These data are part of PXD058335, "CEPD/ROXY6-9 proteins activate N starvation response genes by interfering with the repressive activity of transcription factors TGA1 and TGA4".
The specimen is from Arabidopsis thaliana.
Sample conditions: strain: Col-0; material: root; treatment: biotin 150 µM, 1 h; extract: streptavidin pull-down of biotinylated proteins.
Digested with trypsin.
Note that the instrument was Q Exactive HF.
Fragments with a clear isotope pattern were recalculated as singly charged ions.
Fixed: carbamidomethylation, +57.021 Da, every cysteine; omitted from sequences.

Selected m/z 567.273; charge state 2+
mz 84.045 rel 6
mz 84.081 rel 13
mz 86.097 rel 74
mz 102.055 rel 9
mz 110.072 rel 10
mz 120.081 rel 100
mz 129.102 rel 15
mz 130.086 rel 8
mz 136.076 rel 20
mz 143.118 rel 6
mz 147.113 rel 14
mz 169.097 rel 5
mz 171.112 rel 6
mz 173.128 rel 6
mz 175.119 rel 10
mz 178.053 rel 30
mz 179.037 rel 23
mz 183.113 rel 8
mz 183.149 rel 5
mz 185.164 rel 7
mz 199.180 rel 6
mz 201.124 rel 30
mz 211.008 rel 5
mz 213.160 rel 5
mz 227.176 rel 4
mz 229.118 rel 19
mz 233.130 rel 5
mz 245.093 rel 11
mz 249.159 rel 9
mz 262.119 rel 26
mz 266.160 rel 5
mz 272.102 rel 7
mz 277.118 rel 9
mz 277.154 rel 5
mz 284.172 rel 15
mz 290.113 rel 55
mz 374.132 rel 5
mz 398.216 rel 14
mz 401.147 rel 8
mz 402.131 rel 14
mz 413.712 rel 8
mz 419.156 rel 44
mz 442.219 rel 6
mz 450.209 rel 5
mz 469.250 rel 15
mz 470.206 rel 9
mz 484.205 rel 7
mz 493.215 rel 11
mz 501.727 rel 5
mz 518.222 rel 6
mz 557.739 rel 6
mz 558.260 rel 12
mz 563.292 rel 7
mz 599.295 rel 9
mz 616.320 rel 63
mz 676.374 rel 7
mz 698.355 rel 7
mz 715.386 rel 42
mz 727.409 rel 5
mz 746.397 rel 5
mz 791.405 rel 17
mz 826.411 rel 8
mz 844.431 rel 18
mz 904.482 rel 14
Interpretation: [Formyl]-NFEVFANHK
Probability correct: 85%
Competing matches: n/a
Modifications: formylation on the N-terminus
Cleavages seen: 7 of 8
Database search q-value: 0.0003
Precursor neutral mass: 1132.531 Da
Peak labels:
immonium E-H2O	84.045
immonium K-NH3	84.081
immonium E	102.055
immonium H	110.072
immonium F	120.081
y1-H2O	129.102
y1-NH3	130.086
y1	147.113
int(EV-CO)	201.124
int(EV)	229.118
a2	262.119
y2-H2O	266.160
b2-H2O	272.102
int(FE)	277.118
y2	284.172
b2	290.113
y3	398.216
b3-H2O	401.147
b3-NH3	402.131
y7-H2O++	413.712
b3	419.156
y4	469.250
b4	518.222
precursor-H2O++	558.260
y5-NH3	599.295
y5	616.320
y6-NH3	698.355
y6	715.386
y7	844.431